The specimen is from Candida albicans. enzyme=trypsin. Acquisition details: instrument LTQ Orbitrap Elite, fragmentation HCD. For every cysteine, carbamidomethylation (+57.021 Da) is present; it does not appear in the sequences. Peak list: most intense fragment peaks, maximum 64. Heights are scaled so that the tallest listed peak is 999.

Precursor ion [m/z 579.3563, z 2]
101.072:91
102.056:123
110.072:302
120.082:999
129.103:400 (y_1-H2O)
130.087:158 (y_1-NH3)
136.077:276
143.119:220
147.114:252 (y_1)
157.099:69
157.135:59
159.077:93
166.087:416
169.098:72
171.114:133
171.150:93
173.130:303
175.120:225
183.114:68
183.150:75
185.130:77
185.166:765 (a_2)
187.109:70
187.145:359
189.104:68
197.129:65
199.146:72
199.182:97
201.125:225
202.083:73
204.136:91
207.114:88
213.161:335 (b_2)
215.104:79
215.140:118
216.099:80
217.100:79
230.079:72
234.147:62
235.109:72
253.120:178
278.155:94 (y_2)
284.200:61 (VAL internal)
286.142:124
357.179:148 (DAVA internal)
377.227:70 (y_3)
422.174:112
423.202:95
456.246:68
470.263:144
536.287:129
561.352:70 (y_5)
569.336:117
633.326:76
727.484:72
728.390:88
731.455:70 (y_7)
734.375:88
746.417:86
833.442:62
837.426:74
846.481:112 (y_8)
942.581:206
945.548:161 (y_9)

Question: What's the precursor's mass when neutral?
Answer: 1156.698 Da; that is (m/z − 1.00728) times 2.

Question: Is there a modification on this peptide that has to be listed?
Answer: No, none.

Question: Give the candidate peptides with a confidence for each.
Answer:
- LVVDAVALVMK (confidence 99%)
Further peaks fit a co-eluting peptide: DVAHLPLIELNSDLGK [z=3] - 204.14 (y_2), 215.10 (b_2), 286.14 (b_3), 423.20 (b_4), 536.29 (b_5), 633.33 (y_6)